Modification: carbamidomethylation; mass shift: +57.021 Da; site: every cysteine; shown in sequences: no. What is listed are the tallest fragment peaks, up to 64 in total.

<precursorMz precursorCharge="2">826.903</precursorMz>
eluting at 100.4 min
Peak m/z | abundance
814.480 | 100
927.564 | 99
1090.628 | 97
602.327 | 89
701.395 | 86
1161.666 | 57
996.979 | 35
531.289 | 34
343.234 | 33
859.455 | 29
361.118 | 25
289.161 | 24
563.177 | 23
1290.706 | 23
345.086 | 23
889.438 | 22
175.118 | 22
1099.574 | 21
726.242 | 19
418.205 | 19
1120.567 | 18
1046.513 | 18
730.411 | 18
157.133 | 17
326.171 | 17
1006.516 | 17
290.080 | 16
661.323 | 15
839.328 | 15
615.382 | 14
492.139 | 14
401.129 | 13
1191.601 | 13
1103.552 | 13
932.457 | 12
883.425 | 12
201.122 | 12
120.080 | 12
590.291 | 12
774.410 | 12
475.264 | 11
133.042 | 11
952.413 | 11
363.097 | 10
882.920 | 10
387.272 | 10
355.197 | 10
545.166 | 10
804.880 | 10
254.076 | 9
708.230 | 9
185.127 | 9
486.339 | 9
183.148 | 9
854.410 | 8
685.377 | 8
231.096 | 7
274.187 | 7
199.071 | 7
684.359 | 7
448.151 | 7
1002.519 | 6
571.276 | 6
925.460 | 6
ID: DSCEAYLLVALENR
Probability correct: 99%
Could also be: nothing close
Modified residues: only the fixed ones
Intensity explained: 61%
Protein match: Uncharacterized FAD-linked oxidoreductase Rv2280 (Rv2280, P9WIT1)
Order taken from the database: D1-C3
Marked peaks: Imm-C(cam) at 133.042 | y1 at 175.118 | y2 at 289.161 | internal CE at 290.080 | b3-H2O at 345.086 | internal CEA at 361.118 | b3 at 363.097 | y3 at 418.205 | internal SCEA at 448.151 | b4 at 492.139 | y4 at 531.289 | b5-H2O at 545.166 | b5 at 563.177 | y5 at 602.327 | y6 at 701.395 | b6-H2O at 708.230 | b6 at 726.242 | y7 at 814.480 | b7 at 839.328 | y8 at 927.564 | b8 at 952.413 | y9 at 1090.628 | y10 at 1161.666 | y11 at 1290.706
Likely also present: ALSTPSGVTEITEANFEDEVIVR/3 at m/z 826.42, with b2 at 185.127 | y2 at 274.187 | y3 at 387.272 | y4 at 486.339 | y5 at 615.382 | y6 at 730.411 | y7 at 859.455 | y8 at 1006.516 | y9 at 1120.567 | y10 at 1191.601

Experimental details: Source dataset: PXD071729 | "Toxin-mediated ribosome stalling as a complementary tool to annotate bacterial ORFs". The biological material was derived from Mycobacterium tuberculosis H37Rv. Digested with trypsin. Analysis was carried out on Orbitrap Eclipse.